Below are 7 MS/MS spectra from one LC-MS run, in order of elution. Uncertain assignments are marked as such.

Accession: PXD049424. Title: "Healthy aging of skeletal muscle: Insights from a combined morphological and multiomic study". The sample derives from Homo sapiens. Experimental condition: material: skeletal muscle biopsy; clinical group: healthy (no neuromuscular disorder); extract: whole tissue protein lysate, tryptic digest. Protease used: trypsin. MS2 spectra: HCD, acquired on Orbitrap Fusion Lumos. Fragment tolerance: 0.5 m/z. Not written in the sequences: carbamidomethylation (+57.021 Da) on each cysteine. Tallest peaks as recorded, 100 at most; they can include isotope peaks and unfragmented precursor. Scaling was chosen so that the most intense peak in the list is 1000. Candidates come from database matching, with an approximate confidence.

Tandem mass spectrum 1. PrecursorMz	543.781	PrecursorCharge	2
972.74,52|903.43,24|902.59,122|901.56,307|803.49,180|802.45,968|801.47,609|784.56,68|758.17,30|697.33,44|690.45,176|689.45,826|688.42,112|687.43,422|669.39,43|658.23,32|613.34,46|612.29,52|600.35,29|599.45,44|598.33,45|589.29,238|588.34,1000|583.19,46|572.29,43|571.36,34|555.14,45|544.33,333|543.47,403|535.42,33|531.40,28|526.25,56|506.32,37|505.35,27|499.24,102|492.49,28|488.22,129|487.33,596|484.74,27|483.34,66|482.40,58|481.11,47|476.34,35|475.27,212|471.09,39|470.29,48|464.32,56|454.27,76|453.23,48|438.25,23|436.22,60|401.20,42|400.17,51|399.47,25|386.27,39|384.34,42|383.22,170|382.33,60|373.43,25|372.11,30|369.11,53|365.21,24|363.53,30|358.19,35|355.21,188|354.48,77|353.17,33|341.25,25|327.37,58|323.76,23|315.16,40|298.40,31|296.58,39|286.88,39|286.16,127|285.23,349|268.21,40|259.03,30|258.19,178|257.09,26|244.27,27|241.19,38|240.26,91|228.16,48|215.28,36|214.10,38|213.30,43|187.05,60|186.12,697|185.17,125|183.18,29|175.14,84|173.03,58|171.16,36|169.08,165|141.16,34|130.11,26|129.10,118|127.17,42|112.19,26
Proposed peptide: N(deam)GINVTPSQR, probability 98%
Peaks accounted for:
588.34,y5+
801.47,y7+
487.33,y4+
687.43,y6+
285.23,y2-H2O+
589.29,y5+ 13C
258.19,a3+
383.22,b4-NH3+
488.22,y4+ 13C
688.42,y6+ 13C
499.24,b5+
175.14,y1+
173.03,b2+
400.17,b4+
470.29,y4-NH3+
697.33,b7+
384.34,b4-NH3+ 13C
268.21,b3-H2O+
571.36,y5-NH3+
600.35,b6+

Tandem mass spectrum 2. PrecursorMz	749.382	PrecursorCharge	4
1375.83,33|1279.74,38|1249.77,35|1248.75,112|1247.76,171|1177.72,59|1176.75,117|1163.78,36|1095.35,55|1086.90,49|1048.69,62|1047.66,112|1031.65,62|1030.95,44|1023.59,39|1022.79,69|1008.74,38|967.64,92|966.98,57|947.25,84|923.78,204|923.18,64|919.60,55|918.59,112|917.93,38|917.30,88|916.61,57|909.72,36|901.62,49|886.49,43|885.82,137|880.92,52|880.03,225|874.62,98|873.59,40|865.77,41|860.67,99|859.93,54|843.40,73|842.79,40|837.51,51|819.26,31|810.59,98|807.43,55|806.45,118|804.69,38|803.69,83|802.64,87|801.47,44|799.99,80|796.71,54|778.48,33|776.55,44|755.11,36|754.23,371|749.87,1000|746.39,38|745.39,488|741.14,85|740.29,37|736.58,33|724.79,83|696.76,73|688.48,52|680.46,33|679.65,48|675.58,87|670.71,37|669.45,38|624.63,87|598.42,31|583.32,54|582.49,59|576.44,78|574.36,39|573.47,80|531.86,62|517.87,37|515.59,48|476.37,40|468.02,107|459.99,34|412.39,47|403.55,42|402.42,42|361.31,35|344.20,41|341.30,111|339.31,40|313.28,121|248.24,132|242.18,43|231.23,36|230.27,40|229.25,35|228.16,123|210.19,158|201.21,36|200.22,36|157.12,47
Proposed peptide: (fo)-KALQEAHQQTLDDLQAEEDKVNTLTK, probability 85%
Peaks accounted for:
754.23,b13++
1247.76,y11+
210.19,b2-H2O+
885.82,y23+++
248.24,y2+
228.16,b2+
313.28,a3+
806.45,b7+
1176.75,y10+
1047.66,y9+
918.59,y8+
341.30,b3+
468.02,b8++
874.62,b15++
810.59,b14++
675.58,y6+
802.64,y14++
624.63,y11++
576.44,y5+
1048.69,y9+ 13C
531.86,b9++
1177.72,y10+ 13C
582.49,b10++
966.98,y17++
919.60,y8+ 13C
1095.35,y19++
807.43,b7+ 13C
859.93,y15++
157.12,b1+
402.42,y7++
230.27,y2-H2O+
669.45,b6+
200.22,a2+
361.31,y3+
459.99,y8++
1375.83,y12+
778.48,a7+
598.42,b5+

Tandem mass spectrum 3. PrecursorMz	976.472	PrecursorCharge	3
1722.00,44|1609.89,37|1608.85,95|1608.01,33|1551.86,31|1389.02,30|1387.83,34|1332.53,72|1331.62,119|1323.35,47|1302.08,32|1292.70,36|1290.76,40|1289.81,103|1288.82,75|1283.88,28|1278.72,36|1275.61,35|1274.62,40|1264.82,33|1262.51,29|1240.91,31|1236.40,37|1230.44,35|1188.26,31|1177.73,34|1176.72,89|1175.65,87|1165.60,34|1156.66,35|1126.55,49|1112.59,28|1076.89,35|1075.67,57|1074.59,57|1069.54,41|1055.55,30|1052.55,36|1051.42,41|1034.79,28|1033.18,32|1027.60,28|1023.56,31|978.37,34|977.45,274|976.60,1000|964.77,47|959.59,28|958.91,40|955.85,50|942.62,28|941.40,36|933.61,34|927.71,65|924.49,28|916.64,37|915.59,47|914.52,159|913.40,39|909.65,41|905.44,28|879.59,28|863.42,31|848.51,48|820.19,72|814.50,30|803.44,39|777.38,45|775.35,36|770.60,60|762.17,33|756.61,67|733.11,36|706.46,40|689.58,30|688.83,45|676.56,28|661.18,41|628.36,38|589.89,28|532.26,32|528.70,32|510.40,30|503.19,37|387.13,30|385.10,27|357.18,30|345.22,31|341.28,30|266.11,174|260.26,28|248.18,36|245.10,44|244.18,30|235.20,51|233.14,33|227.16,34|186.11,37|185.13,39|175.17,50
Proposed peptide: AGHPFMWNQ(deam)HLGYVLTCPSNLGTGLR, probability 10%; else AGHPFMWN(deam)QHLGYVLTCPSNLGTGLR, probability 10%; else AGHPFMWNQHLGYVLTCPSN(deam)LGTGLR, probability 10%; else AGHPFMWNQHLGYVLTCPSNLGTGLR isolated at M+1, probability 5%
Peaks accounted for (first sequence):
266.11,b3+
914.52,y9+
1331.62,y23++
1175.65,y11+
1288.82,y12+
820.19,b14++
927.71,b16++
770.60,b13++
1074.59,y10+
175.17,y1+
915.59,y9+ 13C
1051.42,y19++
503.19,y5+
248.18,b3-H2O+
941.40,b8+
1156.66,b20++
1387.83,y13+
1608.01,y15+
345.22,y3+
1389.02,y13+ 13C
510.40,b5+

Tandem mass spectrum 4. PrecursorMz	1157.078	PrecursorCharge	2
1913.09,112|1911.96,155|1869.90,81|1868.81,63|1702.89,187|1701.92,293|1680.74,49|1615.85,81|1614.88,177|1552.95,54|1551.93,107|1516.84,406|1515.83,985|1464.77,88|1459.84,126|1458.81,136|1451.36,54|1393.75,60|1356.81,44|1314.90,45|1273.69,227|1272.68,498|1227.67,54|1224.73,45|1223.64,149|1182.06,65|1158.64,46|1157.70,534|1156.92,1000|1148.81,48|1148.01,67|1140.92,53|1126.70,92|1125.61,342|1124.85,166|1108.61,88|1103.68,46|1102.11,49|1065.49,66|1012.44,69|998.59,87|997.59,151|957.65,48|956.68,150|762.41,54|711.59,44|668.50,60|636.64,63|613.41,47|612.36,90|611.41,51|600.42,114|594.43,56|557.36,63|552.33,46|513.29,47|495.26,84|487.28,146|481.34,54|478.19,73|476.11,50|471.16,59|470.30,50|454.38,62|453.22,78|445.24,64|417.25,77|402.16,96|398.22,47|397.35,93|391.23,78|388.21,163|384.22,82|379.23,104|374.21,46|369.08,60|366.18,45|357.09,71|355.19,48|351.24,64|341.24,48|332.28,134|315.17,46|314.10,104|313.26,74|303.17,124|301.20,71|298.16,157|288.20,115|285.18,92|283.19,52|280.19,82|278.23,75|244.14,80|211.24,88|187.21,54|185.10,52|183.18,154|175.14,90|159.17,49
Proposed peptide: VSGSAPISVGWFQD(-h2o)GNEIVSGPK, probability 50%; else VSGSAPISVGWFQDGNE(-h2o)IVSGPK, probability 35%
The site of the modification is ambiguous.
Peaks accounted for (first sequence):
1515.83,y14+
1272.68,y12+
1516.84,y14+ 13C
1125.61,y11+
1701.92,y16+
1273.69,y12+ 13C
1702.89,y16+ 13C
1614.88,y15+
388.21,y4+
1911.96,y18+
997.59,y10+
956.68,y18++
487.28,y5+
1458.81,y13+
1459.84,y13+ 13C
303.17,a4+
600.42,y6+
1913.09,y18+ 13C
402.16,b5+
1126.70,y11+ 13C
612.36,b7+
1108.61,y11-NH3+
998.59,y10+ 13C
384.22,b5-H2O+
1615.85,y15+ 13C
313.26,b4-H2O+
301.20,y3+
594.43,b7-H2O+
187.21,b2+
481.34,b6-H2O+
283.19,y3-H2O+
470.30,y5-NH3+
613.41,b7+ 13C
374.21,a5+

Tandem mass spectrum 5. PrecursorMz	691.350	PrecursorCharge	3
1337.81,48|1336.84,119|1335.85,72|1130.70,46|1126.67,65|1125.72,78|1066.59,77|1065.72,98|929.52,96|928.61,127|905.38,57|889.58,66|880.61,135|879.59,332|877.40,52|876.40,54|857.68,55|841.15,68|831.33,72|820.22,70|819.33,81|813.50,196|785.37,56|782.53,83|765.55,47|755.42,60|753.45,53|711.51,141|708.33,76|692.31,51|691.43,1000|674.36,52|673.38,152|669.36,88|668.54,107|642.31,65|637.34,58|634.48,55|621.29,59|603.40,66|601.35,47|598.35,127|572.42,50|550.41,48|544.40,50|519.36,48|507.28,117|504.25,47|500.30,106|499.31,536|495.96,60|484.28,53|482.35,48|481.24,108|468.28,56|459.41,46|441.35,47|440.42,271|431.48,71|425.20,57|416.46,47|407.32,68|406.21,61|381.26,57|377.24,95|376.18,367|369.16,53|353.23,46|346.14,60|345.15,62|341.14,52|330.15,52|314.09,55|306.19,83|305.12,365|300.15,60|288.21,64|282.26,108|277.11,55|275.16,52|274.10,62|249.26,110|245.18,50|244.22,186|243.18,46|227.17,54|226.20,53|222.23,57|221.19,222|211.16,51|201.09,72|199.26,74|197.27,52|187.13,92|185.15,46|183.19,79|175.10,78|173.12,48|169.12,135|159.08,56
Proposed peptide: (fo)-IYAMNSEGLGEPALVPGTPK, probability 90%
Peaks accounted for:
499.31,y5+
376.18,b3+
305.12,b2+
879.59,y9+
440.42,y9++
244.22,y2+
711.51,y7+
880.61,y9+ 13C
598.35,y6+
507.28,b4+
500.30,y5+ 13C
1065.72,y11+
377.24,b3+ 13C
782.53,y8+
1066.59,y11+ 13C
708.33,b6+
345.15,y3+
621.29,b5+
876.40,b8-H2O+
227.17,y2-NH3+
226.20,y2-H2O+
765.55,y8-NH3+

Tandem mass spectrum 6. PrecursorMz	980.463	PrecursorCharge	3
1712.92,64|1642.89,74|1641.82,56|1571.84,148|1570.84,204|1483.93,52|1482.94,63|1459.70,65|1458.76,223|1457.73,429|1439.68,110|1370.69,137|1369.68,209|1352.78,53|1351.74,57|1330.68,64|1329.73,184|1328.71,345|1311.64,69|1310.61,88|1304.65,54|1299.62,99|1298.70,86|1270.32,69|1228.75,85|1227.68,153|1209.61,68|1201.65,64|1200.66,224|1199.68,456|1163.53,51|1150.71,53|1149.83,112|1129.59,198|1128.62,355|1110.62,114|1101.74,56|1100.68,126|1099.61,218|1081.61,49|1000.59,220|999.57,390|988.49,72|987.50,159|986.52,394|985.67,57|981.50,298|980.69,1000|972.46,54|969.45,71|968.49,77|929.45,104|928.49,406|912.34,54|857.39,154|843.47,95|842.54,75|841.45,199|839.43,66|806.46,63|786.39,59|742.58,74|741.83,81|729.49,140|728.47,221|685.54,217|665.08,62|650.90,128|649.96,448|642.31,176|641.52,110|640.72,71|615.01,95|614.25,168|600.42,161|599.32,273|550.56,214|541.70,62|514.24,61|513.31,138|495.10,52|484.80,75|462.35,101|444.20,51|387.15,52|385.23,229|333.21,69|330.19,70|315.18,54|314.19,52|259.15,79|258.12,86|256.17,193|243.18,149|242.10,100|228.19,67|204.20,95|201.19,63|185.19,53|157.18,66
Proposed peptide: (fo)-QVEQEKSELQAALEEAEASLEHEEGK, probability 90%
Peaks accounted for:
1199.68,y11+
649.96,b11++
1457.73,y13+
928.49,y8+
986.52,b8+
999.57,y9+
1128.62,y10+
1328.71,y12+
599.32,y5+
385.23,b3+
1200.66,y11+ 13C
1458.76,y13+ 13C
728.47,y6+
1000.59,y9+ 13C
1099.61,b9+
685.54,b12++
550.56,b9++
1369.68,b12+
1570.84,y14+
841.45,y7+
1129.59,y10+ 13C
256.17,b2+
1329.73,y12+ 13C
642.31,b5+
987.50,b8+ 13C
857.39,b7+ or y16++
1227.68,b10+
1571.84,y14+ 13C
513.31,b4+
1370.69,b12+ 13C
1100.68,b9+ 13C
1110.62,y10-H2O+
1149.83,y21++
1439.68,y13-H2O+
929.45,y8+ 13C
462.35,y4+
204.20,y2+
1298.70,b11+
1228.75,b10+ 13C
741.83,b13++
968.49,b8-H2O+
842.54,y7+ 13C
333.21,y3+
1209.61,b10-H2O+
228.19,a2+
839.43,b7-H2O+
157.18,b1+
1712.92,y16+
1482.94,b13+
806.46,b14++
665.08,y12++
514.24,b4+ 13C
1351.74,b12-H2O+
1641.82,y15+
1483.93,b13+ 13C
1081.61,b9-H2O+

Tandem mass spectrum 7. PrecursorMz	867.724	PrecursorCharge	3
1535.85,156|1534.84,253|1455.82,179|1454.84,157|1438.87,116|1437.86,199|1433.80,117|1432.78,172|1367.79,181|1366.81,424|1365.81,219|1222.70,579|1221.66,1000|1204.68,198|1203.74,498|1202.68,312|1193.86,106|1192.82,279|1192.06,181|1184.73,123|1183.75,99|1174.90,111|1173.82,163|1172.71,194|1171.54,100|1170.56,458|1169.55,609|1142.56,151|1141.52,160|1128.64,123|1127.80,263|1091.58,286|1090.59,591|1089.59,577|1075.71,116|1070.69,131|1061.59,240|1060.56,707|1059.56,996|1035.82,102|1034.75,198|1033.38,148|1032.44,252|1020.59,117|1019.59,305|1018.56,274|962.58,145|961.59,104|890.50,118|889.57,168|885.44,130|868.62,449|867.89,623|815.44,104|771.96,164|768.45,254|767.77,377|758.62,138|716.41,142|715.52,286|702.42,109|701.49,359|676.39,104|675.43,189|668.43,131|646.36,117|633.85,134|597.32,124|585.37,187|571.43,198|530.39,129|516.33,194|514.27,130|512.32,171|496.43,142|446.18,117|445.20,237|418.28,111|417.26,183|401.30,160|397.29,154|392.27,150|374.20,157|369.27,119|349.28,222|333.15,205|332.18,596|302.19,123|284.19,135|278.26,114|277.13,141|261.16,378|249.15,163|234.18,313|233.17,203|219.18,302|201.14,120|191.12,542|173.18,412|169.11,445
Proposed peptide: AFEDAAEEFHPYIPFFATFDSK with a sodium ion in place of a proton (+21.982 Da); the site is not settled, probability 90%
Peaks accounted for:
1059.56,y9+
1060.56,y9+ 13C
1169.55,b10+
191.12,a2+
1170.56,b10+ 13C
234.18,y2+
219.18,b2+
715.52,b12++
1127.80,y19++
1032.44,b9+
445.20,b4-H2O+
349.28,y3+
1034.75,y17++
1172.71,y10+
516.33,b5-H2O+
585.37,b10++
1192.06,y20++
1432.78,y12+
771.96,b13++
1173.82,y10+ 13C
1033.38,b9+ 13C
962.58,y8+
496.43,y4+
633.85,b11++
668.43,y6+ or y11++
885.44,b8+
530.39,y9++
597.32,y5+
1184.73,b20++
201.14,b2-H2O+
1433.80,y12+ 13C
815.44,y7+